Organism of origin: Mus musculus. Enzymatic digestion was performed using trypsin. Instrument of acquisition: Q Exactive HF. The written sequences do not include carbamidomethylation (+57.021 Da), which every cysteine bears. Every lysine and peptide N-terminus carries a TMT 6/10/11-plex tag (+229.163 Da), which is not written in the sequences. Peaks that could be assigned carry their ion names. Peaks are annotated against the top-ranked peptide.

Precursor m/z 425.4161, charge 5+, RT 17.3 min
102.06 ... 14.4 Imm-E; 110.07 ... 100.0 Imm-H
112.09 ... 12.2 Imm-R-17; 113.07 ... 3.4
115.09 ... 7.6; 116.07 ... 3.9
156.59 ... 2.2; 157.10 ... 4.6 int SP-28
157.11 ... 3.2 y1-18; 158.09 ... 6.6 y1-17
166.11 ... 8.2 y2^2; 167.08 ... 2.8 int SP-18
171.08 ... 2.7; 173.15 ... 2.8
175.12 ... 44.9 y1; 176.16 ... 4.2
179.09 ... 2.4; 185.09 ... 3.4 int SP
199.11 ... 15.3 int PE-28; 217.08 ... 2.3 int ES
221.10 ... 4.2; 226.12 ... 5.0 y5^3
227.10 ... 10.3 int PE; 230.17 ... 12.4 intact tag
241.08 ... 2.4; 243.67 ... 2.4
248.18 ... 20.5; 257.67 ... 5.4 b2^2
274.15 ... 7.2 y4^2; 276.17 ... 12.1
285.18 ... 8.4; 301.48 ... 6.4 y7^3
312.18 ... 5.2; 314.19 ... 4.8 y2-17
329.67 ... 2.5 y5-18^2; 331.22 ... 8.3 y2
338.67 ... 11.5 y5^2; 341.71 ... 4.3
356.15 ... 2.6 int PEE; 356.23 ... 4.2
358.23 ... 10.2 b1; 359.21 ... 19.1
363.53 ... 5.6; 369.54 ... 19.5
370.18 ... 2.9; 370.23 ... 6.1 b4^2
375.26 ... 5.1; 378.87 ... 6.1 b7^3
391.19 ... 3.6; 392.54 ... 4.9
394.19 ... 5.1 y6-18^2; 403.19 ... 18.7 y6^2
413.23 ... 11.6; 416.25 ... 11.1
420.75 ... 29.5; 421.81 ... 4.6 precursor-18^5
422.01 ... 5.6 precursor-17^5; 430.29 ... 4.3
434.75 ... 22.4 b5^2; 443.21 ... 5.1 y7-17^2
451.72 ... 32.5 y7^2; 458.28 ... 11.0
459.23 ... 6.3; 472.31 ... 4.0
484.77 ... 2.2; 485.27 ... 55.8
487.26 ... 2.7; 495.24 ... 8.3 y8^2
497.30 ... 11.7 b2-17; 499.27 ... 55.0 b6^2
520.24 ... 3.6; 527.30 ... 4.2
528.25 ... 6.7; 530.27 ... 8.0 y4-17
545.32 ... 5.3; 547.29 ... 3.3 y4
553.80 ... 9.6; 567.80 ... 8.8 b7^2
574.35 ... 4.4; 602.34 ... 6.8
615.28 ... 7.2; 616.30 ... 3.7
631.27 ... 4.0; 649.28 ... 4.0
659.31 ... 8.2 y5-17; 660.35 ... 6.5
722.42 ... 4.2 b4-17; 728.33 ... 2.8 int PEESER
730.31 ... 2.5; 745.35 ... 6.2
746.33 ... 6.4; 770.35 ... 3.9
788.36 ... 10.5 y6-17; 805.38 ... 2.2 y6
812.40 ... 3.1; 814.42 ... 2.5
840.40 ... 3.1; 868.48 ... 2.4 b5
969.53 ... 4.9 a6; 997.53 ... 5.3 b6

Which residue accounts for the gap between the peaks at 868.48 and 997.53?
Difference 129.05, in line with glutamate (E) (residue mass 129.04).

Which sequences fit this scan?
QRPQEEHSPEESERR 0.99

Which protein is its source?
Large ribosomal subunit protein mL40 (Mrpl40, Q9Z2Q5), residues 100 to 114.

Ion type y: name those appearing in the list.
y1, y2, y4, y5, y6, y7 and y8.

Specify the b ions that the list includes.
b1, b2, b4, b5, b6 and b7.